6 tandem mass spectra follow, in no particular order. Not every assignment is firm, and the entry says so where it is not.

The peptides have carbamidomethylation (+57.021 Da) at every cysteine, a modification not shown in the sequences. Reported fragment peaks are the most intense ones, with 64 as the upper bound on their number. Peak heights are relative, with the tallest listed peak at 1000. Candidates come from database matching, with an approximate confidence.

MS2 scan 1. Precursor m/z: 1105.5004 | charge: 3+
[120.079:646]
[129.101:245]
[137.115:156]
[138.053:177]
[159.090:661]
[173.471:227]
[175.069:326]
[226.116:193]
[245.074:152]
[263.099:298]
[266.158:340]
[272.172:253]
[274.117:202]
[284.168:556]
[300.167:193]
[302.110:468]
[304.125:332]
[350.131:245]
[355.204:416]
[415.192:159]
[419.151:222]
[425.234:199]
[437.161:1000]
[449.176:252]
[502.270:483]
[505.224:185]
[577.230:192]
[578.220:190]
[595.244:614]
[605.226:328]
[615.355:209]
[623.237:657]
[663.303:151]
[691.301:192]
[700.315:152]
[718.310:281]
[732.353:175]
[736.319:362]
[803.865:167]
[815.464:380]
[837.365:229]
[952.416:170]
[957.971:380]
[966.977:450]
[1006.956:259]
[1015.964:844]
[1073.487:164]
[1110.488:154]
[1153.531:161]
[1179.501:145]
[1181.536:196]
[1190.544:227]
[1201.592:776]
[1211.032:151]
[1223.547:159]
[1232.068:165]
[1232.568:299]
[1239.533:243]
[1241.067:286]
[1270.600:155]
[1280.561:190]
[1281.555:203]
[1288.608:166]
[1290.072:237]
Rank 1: SSFDWLTGSSTDPLVDHTS[+79.9663]PSSDSLLFAHK (85%); or SSFDWLTGSSTDPLVDHT[+79.9663]SPSSDSLLFAHK (5%)
Too few site-determining ions to place the modification firmly.
PTMs: phosphorylation on S19
Ions assigned (top candidate):
[120.079:646] (imm F)
[129.101:245] (y1-H2O)
[137.115:156] (none)
[138.053:177] (none)
[159.090:661] (imm W)
[173.471:227] (none)
[175.069:326] (b2)
[226.116:193] (none)
[245.074:152] (none)
[263.099:298] (FD internal)
[266.158:340] (y2-H2O)
[272.172:253] (WL-CO internal)
[274.117:202] (DW-CO internal)
[284.168:556] (y2)
[300.167:193] (WL internal)
[302.110:468] (DW internal)
[304.125:332] (b3-H2O)
[350.131:245] (SFD internal)
[355.204:416] (y3)
[415.192:159] (DWL internal)
[419.151:222] (b4-H2O)
[425.234:199] (DPLV internal)
[437.161:1000] (b4)
[449.176:252] (FDW internal)
[502.270:483] (y4)
[505.224:185] (none)
[577.230:192] (none)
[578.220:190] (none)
[595.244:614] (a5)
[605.226:328] (b5-H2O)
[615.355:209] (y5)
[623.237:657] (b5)
[663.303:151] (none)
[691.301:192] (none)
[700.315:152] (none)
[718.310:281] (b6-H2O)
[732.353:175] (none)
[736.319:362] (b6)
[803.865:167] (y14++)
[815.464:380] (y7)
[837.365:229] (b7)
[952.416:170] (none)
[957.971:380] (none)
[966.977:450] (y18-H3PO4++)
[1006.956:259] (y18-H2O++)
[1015.964:844] (y18++)
[1073.487:164] (y19++)
[1110.488:154] (none)
[1153.531:161] (none)
[1179.501:145] (none)
[1181.536:196] (none)
[1190.544:227] (y23-H3PO4++)
[1201.592:776] (y11)
[1211.032:151] (y22++)
[1223.547:159] (none)
[1232.068:165] (none)
[1232.568:299] (none)
[1239.533:243] (y23++)
[1241.067:286] (y24-H3PO4++)
[1270.600:155] (none)
[1280.561:190] (none)
[1281.555:203] (y24-NH3++)
[1288.608:166] (none)
[1290.072:237] (y24++)

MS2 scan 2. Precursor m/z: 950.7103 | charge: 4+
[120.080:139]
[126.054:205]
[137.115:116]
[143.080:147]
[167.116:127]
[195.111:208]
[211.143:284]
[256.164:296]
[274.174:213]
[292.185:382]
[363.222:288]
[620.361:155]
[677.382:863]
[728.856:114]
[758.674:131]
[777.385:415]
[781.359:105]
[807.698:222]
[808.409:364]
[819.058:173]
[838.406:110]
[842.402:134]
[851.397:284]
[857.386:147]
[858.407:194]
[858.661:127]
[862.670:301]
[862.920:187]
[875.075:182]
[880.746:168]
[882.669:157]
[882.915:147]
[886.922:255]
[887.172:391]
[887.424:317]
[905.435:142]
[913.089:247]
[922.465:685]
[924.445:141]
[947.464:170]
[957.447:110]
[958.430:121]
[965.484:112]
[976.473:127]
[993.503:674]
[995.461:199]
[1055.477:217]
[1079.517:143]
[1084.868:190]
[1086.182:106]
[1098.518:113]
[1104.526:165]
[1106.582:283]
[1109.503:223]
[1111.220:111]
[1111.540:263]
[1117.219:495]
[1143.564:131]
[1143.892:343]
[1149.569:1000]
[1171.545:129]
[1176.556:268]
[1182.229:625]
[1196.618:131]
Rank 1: unassigned

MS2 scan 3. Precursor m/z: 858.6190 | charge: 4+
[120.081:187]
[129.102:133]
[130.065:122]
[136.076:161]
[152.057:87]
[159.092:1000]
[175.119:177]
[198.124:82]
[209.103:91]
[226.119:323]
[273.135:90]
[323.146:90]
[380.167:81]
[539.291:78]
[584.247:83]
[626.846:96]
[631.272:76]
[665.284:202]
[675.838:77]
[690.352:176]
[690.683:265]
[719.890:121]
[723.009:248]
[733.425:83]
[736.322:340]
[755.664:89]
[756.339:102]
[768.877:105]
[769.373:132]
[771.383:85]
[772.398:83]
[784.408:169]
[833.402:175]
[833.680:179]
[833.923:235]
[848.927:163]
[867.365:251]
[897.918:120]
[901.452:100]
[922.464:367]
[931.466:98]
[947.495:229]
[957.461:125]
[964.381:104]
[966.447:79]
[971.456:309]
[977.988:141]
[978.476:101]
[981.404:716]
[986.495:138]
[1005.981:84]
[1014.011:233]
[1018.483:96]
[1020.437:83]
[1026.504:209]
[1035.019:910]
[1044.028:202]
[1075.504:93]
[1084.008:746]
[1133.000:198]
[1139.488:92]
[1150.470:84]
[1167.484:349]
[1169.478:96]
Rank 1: ANHGPGMAMNWPQFEEWSADLNRT[+79.9663]LS[+79.9663]RR (60%); or ANHGPGMAMNWPQFEEWS[+79.9663]ADLNRTLS[+79.9663]RR (25%); or ANHGPGMAMNWPQFEEWS[+79.9663]ADLNRT[+79.9663]LSRR (10%)
Too few site-determining ions to place the modification firmly.
Ions assigned (top candidate):
[120.081:187] (imm F)
[129.102:133] (none)
[130.065:122] (none)
[136.076:161] (none)
[152.057:87] (none)
[159.092:1000] (imm W)
[175.119:177] (y1)
[198.124:82] (PQ-CO internal)
[209.103:91] (none)
[226.119:323] (PQ internal)
[273.135:90] (none)
[323.146:90] (b3)
[380.167:81] (b4)
[539.291:78] (y8-H3PO4++)
[584.247:83] (b11++)
[626.846:96] (none)
[631.272:76] (PQFEE internal)
[665.284:202] (b7)
[675.838:77] (y11-H3PO4++)
[690.352:176] (none)
[690.683:265] (none)
[719.890:121] (none)
[723.009:248] (none)
[733.425:83] (none)
[736.322:340] (b8)
[755.664:89] (y17+++)
[756.339:102] (none)
[768.877:105] (y12-H3PO4++)
[769.373:132] (y12-H3PO4++ 13C)
[771.383:85] (none)
[772.398:83] (none)
[784.408:169] (none)
[833.402:175] (y13-H3PO4++)
[833.680:179] (none)
[833.923:235] (none)
[848.927:163] (none)
[867.365:251] (b9)
[897.918:120] (y14-H3PO4++)
[901.452:100] (none)
[922.464:367] (none)
[931.466:98] (none)
[947.495:229] (none)
[957.461:125] (none)
[964.381:104] (b10-NH3)
[966.447:79] (none)
[971.456:309] (y15-H3PO4++)
[977.988:141] (none)
[978.476:101] (none)
[981.404:716] (b10)
[986.495:138] (none)
[1005.981:84] (none)
[1014.011:233] (none)
[1018.483:96] (none)
[1020.437:83] (y15++)
[1026.504:209] (none)
[1035.019:910] (none)
[1044.028:202] (none)
[1075.504:93] (none)
[1084.008:746] (y17-H3PO4++)
[1133.000:198] (y17++)
[1139.488:92] (a11)
[1150.470:84] (b11-NH3)
[1167.484:349] (b11)
[1169.478:96] (none)

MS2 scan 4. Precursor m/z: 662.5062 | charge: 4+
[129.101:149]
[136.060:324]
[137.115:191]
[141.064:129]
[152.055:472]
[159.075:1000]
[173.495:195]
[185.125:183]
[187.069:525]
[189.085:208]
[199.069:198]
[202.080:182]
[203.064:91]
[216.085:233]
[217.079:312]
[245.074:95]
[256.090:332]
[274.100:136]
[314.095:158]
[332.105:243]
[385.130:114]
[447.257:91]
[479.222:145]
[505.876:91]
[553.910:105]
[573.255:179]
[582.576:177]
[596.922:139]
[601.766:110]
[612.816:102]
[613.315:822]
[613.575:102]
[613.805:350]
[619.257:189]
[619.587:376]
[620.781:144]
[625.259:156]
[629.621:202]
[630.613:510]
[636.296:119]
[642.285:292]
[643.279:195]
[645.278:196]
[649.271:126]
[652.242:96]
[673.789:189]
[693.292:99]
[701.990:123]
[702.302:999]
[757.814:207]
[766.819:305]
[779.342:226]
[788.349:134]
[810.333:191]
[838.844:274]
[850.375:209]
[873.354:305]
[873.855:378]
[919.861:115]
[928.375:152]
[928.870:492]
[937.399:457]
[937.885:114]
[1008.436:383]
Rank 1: DASEDSAQS[+79.9663]GSEGGSGHASAHYMYR[+10.0083] (75%); or DASEDS[+79.9663]AQSGSEGGSGHASAHYMYR[+10.0083] (20%)
Too few site-determining ions to place the modification firmly.
Ions assigned (top candidate):
[129.101:149] (none)
[136.060:324] (none)
[137.115:191] (none)
[141.064:129] (none)
[152.055:472] (none)
[159.075:1000] (a2)
[173.495:195] (none)
[185.125:183] (y1)
[187.069:525] (b2)
[189.085:208] (SE-CO internal)
[199.069:198] (SE-H2O internal)
[202.080:182] (GGS internal)
[203.064:91] (DS internal)
[216.085:233] (none)
[217.079:312] (SE internal)
[245.074:95] (ED internal)
[256.090:332] (b3-H2O)
[274.100:136] (b3)
[314.095:158] (SED-H2O internal)
[332.105:243] (SED internal)
[385.130:114] (b4-H2O)
[447.257:91] (none)
[479.222:145] (y3)
[505.876:91] (none)
[553.910:105] (none)
[573.255:179] (y9++)
[582.576:177] (none)
[596.922:139] (none)
[601.766:110] (y10++)
[612.816:102] (none)
[613.315:822] (none)
[613.575:102] (none)
[613.805:350] (none)
[619.257:189] (none)
[619.587:376] (none)
[620.781:144] (none)
[625.259:156] (y4-NH3)
[629.621:202] (none)
[630.613:510] (none)
[636.296:119] (none)
[642.285:292] (y4)
[643.279:195] (y4 13C)
[645.278:196] (y11++)
[649.271:126] (none)
[652.242:96] (none)
[673.789:189] (y12++)
[693.292:99] (y13-H2O++)
[701.990:123] (none)
[702.302:999] (y13++)
[757.814:207] (y14-H2O++)
[766.819:305] (y14++)
[779.342:226] (y5)
[788.349:134] (none)
[810.333:191] (y15++)
[838.844:274] (y16++)
[850.375:209] (y6)
[873.354:305] (y17-H3PO4++)
[873.855:378] (y17-H3PO4++ 13C)
[919.861:115] (none)
[928.375:152] (none)
[928.870:492] (none)
[937.399:457] (y7)
[937.885:114] (none)
[1008.436:383] (y8)

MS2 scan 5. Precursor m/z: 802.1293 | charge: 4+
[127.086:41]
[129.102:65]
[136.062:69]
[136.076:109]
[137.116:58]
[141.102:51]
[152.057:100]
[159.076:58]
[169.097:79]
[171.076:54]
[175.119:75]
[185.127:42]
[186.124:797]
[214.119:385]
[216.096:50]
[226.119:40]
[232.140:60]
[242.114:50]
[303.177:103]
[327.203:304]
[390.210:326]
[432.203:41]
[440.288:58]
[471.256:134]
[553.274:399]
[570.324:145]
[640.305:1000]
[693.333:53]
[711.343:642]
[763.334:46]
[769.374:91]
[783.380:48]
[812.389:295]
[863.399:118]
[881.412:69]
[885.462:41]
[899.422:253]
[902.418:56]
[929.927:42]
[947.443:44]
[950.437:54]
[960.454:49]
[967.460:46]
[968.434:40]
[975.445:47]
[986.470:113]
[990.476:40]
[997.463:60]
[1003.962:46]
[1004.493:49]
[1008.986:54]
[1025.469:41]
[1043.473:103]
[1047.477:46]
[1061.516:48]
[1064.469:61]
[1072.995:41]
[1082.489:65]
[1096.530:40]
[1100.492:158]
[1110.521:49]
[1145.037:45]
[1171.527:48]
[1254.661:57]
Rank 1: NVLLNSLQKEDKS[+79.9663]PETGTAGGSSTASYSAGR (85%); or NVLLNSLQKEDKSPET[+79.9663]GTAGGSSTASYSAGR (5%)
Too few site-determining ions to place the modification firmly.
PTMs: phosphorylation on S13
Ions assigned (top candidate):
[127.086:41] (none)
[129.102:65] (none)
[136.062:69] (none)
[136.076:109] (imm Y)
[137.116:58] (none)
[141.102:51] (none)
[152.057:100] (none)
[159.076:58] (TG internal)
[169.097:79] (none)
[171.076:54] (none)
[175.119:75] (y1)
[185.127:42] (none)
[186.124:797] (a2)
[214.119:385] (b2)
[216.096:50] (SAG internal)
[226.119:40] (none)
[232.140:60] (y2)
[242.114:50] (none)
[303.177:103] (y3)
[327.203:304] (b3)
[390.210:326] (y4)
[432.203:41] (none)
[440.288:58] (b4)
[471.256:134] (none)
[553.274:399] (y5)
[570.324:145] (b10++)
[640.305:1000] (y6)
[693.333:53] (y7-H2O)
[711.343:642] (y7)
[763.334:46] (none)
[769.374:91] (none)
[783.380:48] (none)
[812.389:295] (y8)
[863.399:118] (y19-H3PO4++)
[881.412:69] (y9-H2O)
[885.462:41] (none)
[899.422:253] (y9)
[902.418:56] (none)
[929.927:42] (none)
[947.443:44] (none)
[950.437:54] (none)
[960.454:49] (none)
[967.460:46] (b17++)
[968.434:40] (none)
[975.445:47] (none)
[986.470:113] (none)
[990.476:40] (none)
[997.463:60] (none)
[1003.962:46] (none)
[1004.493:49] (none)
[1008.986:54] (b18-H2O++)
[1025.469:41] (y11-H2O)
[1043.473:103] (y11)
[1047.477:46] (none)
[1061.516:48] (none)
[1064.469:61] (none)
[1072.995:41] (none)
[1082.489:65] (y12-H2O)
[1096.530:40] (none)
[1100.492:158] (y12)
[1110.521:49] (b21++)
[1145.037:45] (b22-H2O++)
[1171.527:48] (y13)
[1254.661:57] (b11)

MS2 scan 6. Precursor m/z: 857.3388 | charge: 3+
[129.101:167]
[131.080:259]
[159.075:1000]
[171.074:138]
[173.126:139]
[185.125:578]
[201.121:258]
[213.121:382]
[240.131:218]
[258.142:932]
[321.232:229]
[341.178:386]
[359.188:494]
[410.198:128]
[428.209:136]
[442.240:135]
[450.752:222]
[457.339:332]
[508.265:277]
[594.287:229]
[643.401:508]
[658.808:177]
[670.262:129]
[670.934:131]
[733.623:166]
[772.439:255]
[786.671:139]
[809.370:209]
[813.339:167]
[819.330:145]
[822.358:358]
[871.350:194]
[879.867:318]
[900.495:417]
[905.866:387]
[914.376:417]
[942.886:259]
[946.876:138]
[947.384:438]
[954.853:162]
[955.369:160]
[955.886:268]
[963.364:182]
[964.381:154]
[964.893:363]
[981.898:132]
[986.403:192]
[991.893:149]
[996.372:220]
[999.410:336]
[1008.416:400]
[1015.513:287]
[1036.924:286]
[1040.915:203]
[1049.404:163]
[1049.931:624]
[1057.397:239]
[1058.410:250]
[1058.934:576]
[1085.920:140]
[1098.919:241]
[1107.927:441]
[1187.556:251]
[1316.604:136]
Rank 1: TGVTSTS[+79.9663]DS[+79.9663]EEEGDDQEGEK[+8.0142]K[+8.0142]R[+10.0083] (85%); or TGVTS[+79.9663]TSDS[+79.9663]EEEGDDQEGEK[+8.0142]K[+8.0142]R[+10.0083] (10%)
Too few site-determining ions to place the modification firmly.
PTMs: phosphorylation on S7, phosphorylation on S9, a heavy SILAC label on K20, a heavy SILAC label on K21 and a heavy SILAC label on R22
Ions assigned (top candidate):
[129.101:167] (none)
[131.080:259] (a2)
[159.075:1000] (b2)
[171.074:138] (none)
[173.126:139] (VT-CO internal)
[185.125:578] (y1)
[201.121:258] (VT internal)
[213.121:382] (none)
[240.131:218] (b3-H2O)
[258.142:932] (b3)
[321.232:229] (y2)
[341.178:386] (b4-H2O)
[359.188:494] (b4)
[410.198:128] (none)
[428.209:136] (b5-H2O)
[442.240:135] (y7-NH3++)
[450.752:222] (y7++)
[457.339:332] (y3)
[508.265:277] (y8++)
[594.287:229] (y10++)
[643.401:508] (y5)
[658.808:177] (y11++)
[670.262:129] (none)
[670.934:131] (none)
[733.623:166] (none)
[772.439:255] (y6)
[786.671:139] (none)
[809.370:209] (none)
[813.339:167] (none)
[819.330:145] (none)
[822.358:358] (y14-H3PO4++)
[871.350:194] (y14++)
[879.867:318] (y15-H3PO4++)
[900.495:417] (y7)
[905.866:387] (none)
[914.376:417] (none)
[942.886:259] (none)
[946.876:138] (none)
[947.384:438] (none)
[954.853:162] (none)
[955.369:160] (none)
[955.886:268] (none)
[963.364:182] (y16-H3PO4++)
[964.381:154] (none)
[964.893:363] (none)
[981.898:132] (none)
[986.403:192] (none)
[991.893:149] (none)
[996.372:220] (none)
[999.410:336] (none)
[1008.416:400] (none)
[1015.513:287] (y8)
[1036.924:286] (none)
[1040.915:203] (none)
[1049.404:163] (none)
[1049.931:624] (none)
[1057.397:239] (y18-H3PO4++)
[1058.410:250] (none)
[1058.934:576] (none)
[1085.920:140] (none)
[1098.919:241] (none)
[1107.927:441] (y19-H3PO4++)
[1187.556:251] (y10)
[1316.604:136] (y11)

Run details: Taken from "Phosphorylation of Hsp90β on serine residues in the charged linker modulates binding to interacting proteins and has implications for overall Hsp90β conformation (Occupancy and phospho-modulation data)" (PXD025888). This sample is of Homo sapiens origin. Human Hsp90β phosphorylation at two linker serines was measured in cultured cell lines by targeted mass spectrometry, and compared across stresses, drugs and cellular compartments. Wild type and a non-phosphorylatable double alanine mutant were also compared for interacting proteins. Instrument = Orbitrap Fusion.